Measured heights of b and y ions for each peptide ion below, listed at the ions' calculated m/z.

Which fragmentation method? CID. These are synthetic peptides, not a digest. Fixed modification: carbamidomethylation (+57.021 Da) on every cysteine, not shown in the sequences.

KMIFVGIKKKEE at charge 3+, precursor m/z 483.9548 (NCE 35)
1. 331.1976 1 <y5++>
2. 405.1980 2 <y3>
3. 416.2504 1 <y7++>
4. 523.3332 1 <b9++>
5. 533.2930 3 <y4>
6. 539.3188 8 <y9++>
7. 587.3807 3 <b10++>
8. 595.8608 20 <y10++>
9. 619.3636 1 <b5>
10. 651.9020 4 <b11++>
11. 661.3879 100 <y5>
12. 676.3851 2 <b6>
13. 831.4935 2 <y7>

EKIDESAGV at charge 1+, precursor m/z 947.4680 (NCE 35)
1. 333.1768 2 <y4>
2. 371.2289 13 <b3>
3. 462.2195 4 <y5>
4. 486.2558 27 <b4>
5. 577.2464 12 <y6>
6. 615.2985 38 <b5>
7. 690.3304 17 <y7>
8. 702.3304 28 <b6>
9. 773.3676 100 <b7>
10. 818.4254 17 <y8>
11. 830.3890 48 <b8>

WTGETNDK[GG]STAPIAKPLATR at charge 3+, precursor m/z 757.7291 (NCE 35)
1. 276.1666 2 <y2>
2. 288.1343 10 <b2>
3. 343.2214 3 <y6++>
4. 347.2037 2 <y3>
5. 378.7400 3 <y7++>
6. 435.2820 1 <y8++>
7. 460.2878 2 <y4>
8. 474.1983 8 <b4>
9. 483.8084 47 <y9++>
10. 519.3269 17 <y10++>
11. 523.7305 2 <b8++>
12. 557.3406 71 <y5>
13. 567.2465 2 <b9++>
14. 569.8508 7 <y11++>
15. 575.2460 5 <b5>
16. 613.3668 33 <y12++>
17. 617.7704 7 <b10++>
18. 653.2889 5 <b11++>
19. 685.4355 24 <y6>
20. 689.2889 4 <b6>
21. 701.8153 2 <b12++>
22. 734.4357 30 <y13++>
23. 791.9492 26 <y14++>
24. 804.3159 6 <b7>
25. 848.9706 22 <y15++>
26. 857.9234 4 <b15++>
27. 869.5567 9 <y8>
28. 899.4945 75 <y16++>
29. 906.4498 3 <b16++>
30. 962.9918 7 <b17++>
31. 964.0158 17 <y17++>
32. 966.6095 59 <y9>
33. 992.5266 100 <y18++>
34. 998.5104 6 <b18++>
35. 1037.6466 8 <y10>
36. 1043.0504 37 <y19++>
37. 1046.4537 4 <b8>
38. 1049.0342 9 <b19++>
39. 1133.4858 3 <b9>
40. 1138.6942 3 <y11>
41. 1225.7263 3 <y12>
42. 1234.5334 4 <b10>
43. 1305.5706 11 <b11>

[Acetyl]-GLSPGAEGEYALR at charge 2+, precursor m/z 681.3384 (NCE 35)
1. 213.1234 1 <b2>
2. 288.2030 2 <y2>
3. 300.1554 6 <b3>
4. 354.6874 2 <y6++>
5. 359.2401 1 <y3>
6. 454.2296 1 <b5>
7. 522.3035 4 <y4>
8. 525.2667 2 <b6>
9. 531.7643 100 <y10++>
10. 575.2804 17 <y11++>
11. 631.8224 2 <y12++>
12. 651.3461 2 <y5>
13. 654.3093 4 <b7>
14. 708.3675 8 <y6>
15. 837.4101 6 <y7>
16. 840.3734 2 <b9>
17. 908.4472 1 <y8>
18. 965.4687 2 <y9>
19. 1003.4367 2 <b10>
20. 1062.5215 22 <y10>
21. 1074.4739 3 <b11>
22. 1187.5579 3 <b12>

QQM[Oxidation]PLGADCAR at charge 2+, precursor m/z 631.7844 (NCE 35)
1. 257.1244 8 <b2>
2. 404.1598 10 <b3>
3. 406.1867 15 <y3>
4. 430.2082 8 <y8++>
5. 503.7259 20 <y9++>
6. 521.2137 27 <y4>
7. 567.7552 15 <y10++>
8. 592.2508 25 <y5>
9. 614.2966 43 <b5>
10. 649.2722 80 <y6>
11. 762.3563 2 <y7>
12. 857.3822 2 <b8>
13. 859.4091 100 <y8>
14. 1006.4445 10 <y9>

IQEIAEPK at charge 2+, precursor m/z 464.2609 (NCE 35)
1. 242.1499 30 <b2>
2. 244.1656 13 <y2>
3. 371.1925 11 <b3>
4. 373.2082 5 <y3>
5. 407.7189 9 <y7++>
6. 444.2453 9 <y4>
7. 484.2766 3 <b4>
8. 555.3137 3 <b5>
9. 557.3293 15 <y5>
10. 684.3563 8 <b6>
11. 686.3719 100 <y6>
12. 814.4305 7 <y7>

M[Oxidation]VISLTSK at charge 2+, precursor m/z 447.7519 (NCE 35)
1. 234.1448 3 <y2>
2. 247.1111 29 <b2>
3. 268.1579 2 <y5++>
4. 324.7000 1 <y6++>
5. 335.1925 8 <y3>
6. 360.1952 20 <b3>
7. 535.3086 39 <y5>
8. 648.3926 100 <y6>
9. 747.4611 5 <y7>
10. 748.3909 2 <b7>

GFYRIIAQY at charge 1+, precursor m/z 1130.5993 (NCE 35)
1. 368.1605 4 <b3>
2. 494.2609 1 <y4>
3. 524.2616 52 <b4>
4. 607.3450 1 <y5>
5. 637.3456 13 <b5>
6. 750.4297 16 <b6>
7. 763.4461 10 <y6>
8. 821.4669 32 <b7>
9. 926.5094 14 <y7>
10. 949.5254 100 <b8>
11. 1073.5779 2 <y8>

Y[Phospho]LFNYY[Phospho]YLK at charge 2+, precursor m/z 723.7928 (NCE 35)
1. 260.1969 3 <y2>
2. 357.1210 31 <b2>
3. 423.2602 15 <y3>
4. 472.2017 1 <y6++>
5. 504.1894 19 <b3>
6. 545.7359 18 <y7++>
7. 602.2780 7 <y8++>
8. 618.2324 15 <b4>
9. 666.2899 41 <y4>
10. 781.2957 24 <b5>
11. 829.3532 49 <y5>
12. 943.3961 86 <y6>
13. 1024.3253 10 <b6>
14. 1090.4645 100 <y7>
15. 1187.3887 6 <b7>
16. 1203.5486 4 <y8>
17. 1300.4728 15 <b8>

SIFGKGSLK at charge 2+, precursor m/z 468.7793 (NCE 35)
1. 147.1128 2 <y1>
2. 201.1234 14 <b2>
3. 202.6288 1 <y4++>
4. 348.1918 2 <b3>
5. 368.7213 100 <y7++>
6. 404.2504 7 <y4>
7. 405.2133 2 <b4>
8. 425.2633 7 <y8++>
9. 532.3453 4 <y5>
10. 533.3082 2 <b5>
11. 589.3668 27 <y6>
12. 590.3297 12 <b6>
13. 736.4352 79 <y7>
14. 790.4457 5 <b8>